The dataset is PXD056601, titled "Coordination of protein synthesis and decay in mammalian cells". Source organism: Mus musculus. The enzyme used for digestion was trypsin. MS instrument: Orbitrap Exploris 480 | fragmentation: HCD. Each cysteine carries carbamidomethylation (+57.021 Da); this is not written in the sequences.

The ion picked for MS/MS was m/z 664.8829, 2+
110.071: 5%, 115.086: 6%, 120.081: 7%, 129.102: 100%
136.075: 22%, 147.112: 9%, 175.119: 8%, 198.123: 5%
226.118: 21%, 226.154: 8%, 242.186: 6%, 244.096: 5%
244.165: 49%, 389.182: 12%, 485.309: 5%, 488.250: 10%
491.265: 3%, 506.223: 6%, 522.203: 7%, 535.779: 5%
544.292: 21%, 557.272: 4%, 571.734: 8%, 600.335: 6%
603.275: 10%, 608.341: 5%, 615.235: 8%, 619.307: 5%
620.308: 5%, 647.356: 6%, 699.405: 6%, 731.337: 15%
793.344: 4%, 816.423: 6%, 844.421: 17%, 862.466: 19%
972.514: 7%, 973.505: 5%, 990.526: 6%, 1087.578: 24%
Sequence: IKPQYVDQIPK
ID confidence: confident, 99%
Error: +0.9 ppm | Matched intensity: 79% | Backbone bonds with an ion: 10 of 10 | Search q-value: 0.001 | Protein match: ATP-binding cassette sub-family E member 1 (Abce1, P61222) | Species: Mus musculus | Termini: one end was not made by the enzyme | Stretches of unproven order: none
Annotated peaks: 147.112 = y1 +K | 244.165 = y2 +P | 485.309 = y4 +QI | 600.335 = y5 +D | 699.405 = y6 +V | 862.466 = y7 +Y | 990.526 = y8 +Q | 1087.578 = y9 +P | 544.292 = y9++ | 608.341 = y10++ +K | 242.186 = b2 +IK | 972.514 = b8 | 129.102 = y1-H2O | 226.154 = y2-H2O | 973.505 = y8-NH3 | 535.779 = y9-NH3++ | 198.123 = internal PQ-CO | 226.118 = internal PQ | 389.182 = internal PQY | 488.250 = internal PQYV | 506.223 = internal QYVD | 603.275 = internal PQYVD | 731.337 = internal PQYVDQ | 136.075 = immonium Y